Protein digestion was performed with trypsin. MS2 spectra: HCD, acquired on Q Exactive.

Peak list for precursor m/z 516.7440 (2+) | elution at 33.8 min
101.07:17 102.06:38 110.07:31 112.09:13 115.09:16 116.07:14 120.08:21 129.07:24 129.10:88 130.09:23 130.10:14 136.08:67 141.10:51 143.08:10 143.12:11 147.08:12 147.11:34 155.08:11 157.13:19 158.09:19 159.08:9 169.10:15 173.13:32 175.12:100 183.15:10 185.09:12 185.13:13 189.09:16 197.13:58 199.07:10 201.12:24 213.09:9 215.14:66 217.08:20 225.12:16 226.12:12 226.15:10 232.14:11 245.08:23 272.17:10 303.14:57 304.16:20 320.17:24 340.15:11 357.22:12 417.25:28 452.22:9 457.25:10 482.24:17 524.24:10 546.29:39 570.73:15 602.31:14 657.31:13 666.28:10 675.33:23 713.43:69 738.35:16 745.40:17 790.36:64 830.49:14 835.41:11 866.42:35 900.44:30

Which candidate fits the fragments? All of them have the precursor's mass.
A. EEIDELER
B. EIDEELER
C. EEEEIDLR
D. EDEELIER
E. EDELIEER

B = EIDEELER.

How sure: almost certain
Peak labels:
| m/z | ion |
|---|---|
| 102.06 | a1 |
| 112.09 | imm R-NH3 |
| 158.09 | y1-NH3 |
| 175.12 | y1 |
| 215.14 | a2 |
| 225.12 | b2-H2O |
| 304.16 | y2 |
| 340.15 | b3-H2O |
| 417.25 | y3 |
| 452.22 | y7(2+) |
| 546.29 | y4 |
| 657.31 | y5-H2O |
| 675.33 | y5 |
| 790.36 | y6 |